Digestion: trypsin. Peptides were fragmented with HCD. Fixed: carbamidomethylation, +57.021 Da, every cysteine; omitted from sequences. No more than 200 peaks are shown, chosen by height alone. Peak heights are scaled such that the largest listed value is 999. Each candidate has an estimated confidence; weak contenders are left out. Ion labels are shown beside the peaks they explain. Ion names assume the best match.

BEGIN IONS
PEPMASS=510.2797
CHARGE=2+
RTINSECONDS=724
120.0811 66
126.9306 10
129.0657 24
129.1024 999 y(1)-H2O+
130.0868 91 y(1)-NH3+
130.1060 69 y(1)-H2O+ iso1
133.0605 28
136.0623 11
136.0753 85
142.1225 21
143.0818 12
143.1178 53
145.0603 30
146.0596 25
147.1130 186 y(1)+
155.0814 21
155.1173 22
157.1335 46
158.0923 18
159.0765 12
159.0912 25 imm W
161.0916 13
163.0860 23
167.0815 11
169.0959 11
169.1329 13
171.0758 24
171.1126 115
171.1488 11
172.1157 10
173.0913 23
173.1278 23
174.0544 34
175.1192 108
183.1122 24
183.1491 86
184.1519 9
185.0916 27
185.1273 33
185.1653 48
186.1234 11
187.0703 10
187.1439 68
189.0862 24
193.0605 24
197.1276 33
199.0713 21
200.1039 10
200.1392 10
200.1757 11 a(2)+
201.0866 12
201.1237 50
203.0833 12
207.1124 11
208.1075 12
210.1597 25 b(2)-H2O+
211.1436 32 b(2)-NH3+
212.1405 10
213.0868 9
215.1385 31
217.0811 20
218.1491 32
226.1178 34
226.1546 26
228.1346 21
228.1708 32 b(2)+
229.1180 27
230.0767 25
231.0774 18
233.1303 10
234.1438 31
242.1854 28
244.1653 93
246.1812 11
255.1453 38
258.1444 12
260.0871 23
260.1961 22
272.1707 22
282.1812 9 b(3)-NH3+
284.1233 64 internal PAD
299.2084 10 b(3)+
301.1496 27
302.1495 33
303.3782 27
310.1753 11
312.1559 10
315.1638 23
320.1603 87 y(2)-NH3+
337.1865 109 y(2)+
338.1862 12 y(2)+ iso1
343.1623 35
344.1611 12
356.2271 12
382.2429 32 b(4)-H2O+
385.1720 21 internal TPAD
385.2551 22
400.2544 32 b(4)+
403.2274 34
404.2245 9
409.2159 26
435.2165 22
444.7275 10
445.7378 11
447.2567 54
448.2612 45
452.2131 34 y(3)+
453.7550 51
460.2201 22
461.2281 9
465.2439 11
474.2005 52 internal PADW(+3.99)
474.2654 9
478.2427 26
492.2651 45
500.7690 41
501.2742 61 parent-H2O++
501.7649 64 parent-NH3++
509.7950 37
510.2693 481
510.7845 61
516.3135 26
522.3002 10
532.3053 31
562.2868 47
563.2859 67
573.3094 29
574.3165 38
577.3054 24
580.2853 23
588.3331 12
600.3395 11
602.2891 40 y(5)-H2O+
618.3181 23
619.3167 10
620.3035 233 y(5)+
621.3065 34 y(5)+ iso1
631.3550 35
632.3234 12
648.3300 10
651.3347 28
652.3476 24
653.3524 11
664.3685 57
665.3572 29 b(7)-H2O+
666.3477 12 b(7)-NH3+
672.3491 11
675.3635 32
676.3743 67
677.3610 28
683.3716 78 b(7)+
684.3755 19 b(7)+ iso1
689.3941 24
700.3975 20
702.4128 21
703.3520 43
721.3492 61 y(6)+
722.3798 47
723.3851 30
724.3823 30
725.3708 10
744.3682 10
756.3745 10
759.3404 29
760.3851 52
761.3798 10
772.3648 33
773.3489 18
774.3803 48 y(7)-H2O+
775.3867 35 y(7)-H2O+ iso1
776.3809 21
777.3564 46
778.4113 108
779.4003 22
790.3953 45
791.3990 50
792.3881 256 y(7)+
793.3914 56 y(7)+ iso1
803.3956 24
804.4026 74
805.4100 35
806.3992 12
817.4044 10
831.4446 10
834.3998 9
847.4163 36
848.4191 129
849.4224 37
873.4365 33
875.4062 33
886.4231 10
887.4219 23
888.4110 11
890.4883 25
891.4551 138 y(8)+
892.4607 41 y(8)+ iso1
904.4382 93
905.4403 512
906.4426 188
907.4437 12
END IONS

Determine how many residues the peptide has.
9 residues long.

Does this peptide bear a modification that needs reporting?
Yes, specifically oxidation to kynurenine on W8.

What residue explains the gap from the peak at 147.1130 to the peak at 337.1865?
The difference is 190.0735, which corresponds to tryptophan (W) with oxidation to kynurenine, residue mass 190.0742.

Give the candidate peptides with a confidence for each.
KVATPADW(+3.99)K - 90%

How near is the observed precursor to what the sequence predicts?
Theoretical m/z 510.2796; mass error +0.1 ppm.